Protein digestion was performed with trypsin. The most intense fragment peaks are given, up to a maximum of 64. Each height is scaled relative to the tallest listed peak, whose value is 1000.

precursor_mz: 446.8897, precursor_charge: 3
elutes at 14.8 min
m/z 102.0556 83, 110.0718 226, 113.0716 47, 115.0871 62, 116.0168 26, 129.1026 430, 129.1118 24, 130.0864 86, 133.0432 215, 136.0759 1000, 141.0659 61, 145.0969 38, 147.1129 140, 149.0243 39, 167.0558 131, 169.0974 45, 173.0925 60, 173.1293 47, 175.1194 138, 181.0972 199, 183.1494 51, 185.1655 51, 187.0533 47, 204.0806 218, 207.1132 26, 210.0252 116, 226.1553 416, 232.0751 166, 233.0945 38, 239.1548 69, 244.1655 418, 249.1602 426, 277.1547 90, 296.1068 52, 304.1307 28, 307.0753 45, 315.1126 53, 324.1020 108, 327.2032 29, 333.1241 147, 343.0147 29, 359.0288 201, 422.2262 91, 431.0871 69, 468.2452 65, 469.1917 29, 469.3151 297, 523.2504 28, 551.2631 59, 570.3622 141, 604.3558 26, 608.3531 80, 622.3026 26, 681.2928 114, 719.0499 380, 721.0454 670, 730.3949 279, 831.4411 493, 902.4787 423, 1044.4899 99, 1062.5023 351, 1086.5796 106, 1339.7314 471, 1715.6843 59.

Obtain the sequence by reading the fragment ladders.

Taking the precursor at m/z 446.8897 with its charge of 3+, we get a neutral mass of 1337.647 Da.

The y series is read from the C-terminus and starts from water plus a proton (19.018):
y1 147.1129: +128.0951 = K
y2 244.1655: +97.0526 = P
y4 469.3151: +225.1496 = perhaps K + P (order unknown)
y5 570.3622: +101.0471 = T
y6 730.3949: +160.0327 = C(+57.02)
y7 831.4411: +101.0462 = T
y8 902.4787: +71.0376 = A
y9 1062.5023: +160.0236 = C(+57.02)
The gap from the last y ion to the whole peptide (MH+) is 276.15, which corresponds to perhaps L/I + Y (order unknown)

Putting the steps together: [276.15]C[Carbamidomethyl]ATC[Carbamidomethyl]T[225.1496]PK. This is not a full sequence.

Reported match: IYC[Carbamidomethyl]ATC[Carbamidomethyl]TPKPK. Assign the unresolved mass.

276.15 Da is IY, whose residues add up to 276.147.
225.1496 Da is PK, whose residues add up to 225.148.
Calculated mass 1337.647 Da; observed 1337.647 Da.

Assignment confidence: secure, 99%
Identified fragments:
- 147.1129: y1 +K
- 244.1655: y2 +P
- 469.3151: y4 +PK
- 570.3622: y5 +T
- 730.3949: y6 +C[Carbamidomethyl]
- 831.4411: y7 +T
- 902.4787: y8 +A
- 1062.5023: y9 +C[Carbamidomethyl]
- 277.1547: b2 +IY
- 129.1026: y1-H2O
- 130.0864: y1-NH3
- 226.1553: y2-H2O
- 1044.4899: y9-H2O
- 523.2504: y9-NH3(2+)
- 249.1602: a2
- 145.0969: AT-CO internal
- 173.0925: AT internal
- 204.0806: C[Carbamidomethyl]A-CO internal
- 232.0751: C[Carbamidomethyl]A internal
- 296.1068: YC[Carbamidomethyl]-CO internal
- 315.1126: C[Carbamidomethyl]AT-H2O internal
- 324.1020: YC[Carbamidomethyl] internal
- 327.2032: TPK internal
- 333.1241: C[Carbamidomethyl]AT internal
- 133.0432: imm(C(cam))
- 136.0759: imm(Y)